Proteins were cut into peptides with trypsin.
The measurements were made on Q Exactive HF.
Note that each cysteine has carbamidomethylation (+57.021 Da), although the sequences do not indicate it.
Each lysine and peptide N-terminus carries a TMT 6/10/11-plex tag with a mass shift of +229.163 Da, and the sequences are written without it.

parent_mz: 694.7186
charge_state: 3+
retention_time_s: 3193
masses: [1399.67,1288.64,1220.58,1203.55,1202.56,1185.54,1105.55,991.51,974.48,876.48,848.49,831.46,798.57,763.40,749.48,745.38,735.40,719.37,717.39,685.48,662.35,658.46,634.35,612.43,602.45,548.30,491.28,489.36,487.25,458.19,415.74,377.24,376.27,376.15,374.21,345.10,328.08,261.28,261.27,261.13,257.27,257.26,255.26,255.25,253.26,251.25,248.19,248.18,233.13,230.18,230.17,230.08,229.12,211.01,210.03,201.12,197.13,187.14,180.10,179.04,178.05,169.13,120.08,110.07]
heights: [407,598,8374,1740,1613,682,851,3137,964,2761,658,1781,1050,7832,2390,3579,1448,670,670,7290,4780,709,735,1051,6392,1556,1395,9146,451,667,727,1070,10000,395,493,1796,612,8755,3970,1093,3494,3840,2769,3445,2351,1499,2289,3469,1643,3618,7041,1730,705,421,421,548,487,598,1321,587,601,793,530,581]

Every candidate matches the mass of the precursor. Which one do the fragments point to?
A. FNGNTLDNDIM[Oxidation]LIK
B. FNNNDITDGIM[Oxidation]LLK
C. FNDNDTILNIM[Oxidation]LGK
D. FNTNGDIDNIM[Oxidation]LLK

Option A, FNGNTLDNDIM[Oxidation]LIK.

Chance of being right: 99%
Peaks accounted for:
y1	376.27
y2	489.36
b9	1220.58
b5	763.40
y4-CH4SO	685.48
tag ion	230.17
y3	602.45
b4	662.35
b5-H2O	745.38
b7	991.51
b6	876.48
y4	749.48
internal DND	345.10
b9-NH3	1203.55
internal DN	230.08
internal IM[Oxidation]-CO	233.13
b9-H2O	1202.56
b3	548.30
a5	735.40
b2	491.28
internal IM[Oxidation]	261.13
b1	377.24
y5-CH4SO	798.57
b7-NH3	974.48
b8	1105.55
a4	634.35
internal LD	229.12
internal LDND	458.19
a6	848.49
internal LD-CO	201.12
F immonium	120.08
internal IM[Oxidation]L	374.21
internal DIM[Oxidation]	376.15